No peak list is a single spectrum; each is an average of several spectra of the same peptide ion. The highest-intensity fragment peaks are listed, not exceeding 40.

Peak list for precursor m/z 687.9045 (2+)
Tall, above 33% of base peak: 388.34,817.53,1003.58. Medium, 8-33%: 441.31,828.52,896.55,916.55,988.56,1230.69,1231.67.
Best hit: [iTRAQ4plex]-NISVVAVC[Carbamidomethyl]PK[iTRAQ4plex]
Reliability: 0.90
PTMs: an iTRAQ 4-plex tag on the N-terminus, carbamidomethylation on C8 and an iTRAQ 4-plex tag on K10; Chemical formula: C55[13C]6H107N15[15N]2O16S
Ion assignments: y2 (388.34) | b3-H2O (441.31) | y6 (817.53) | y7 (916.55) | y8 (1003.58)

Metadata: Taxonomy: Arabidopsis thaliana. Fragment ions were generated by CID. Fragment tolerance: 0.5 m/z.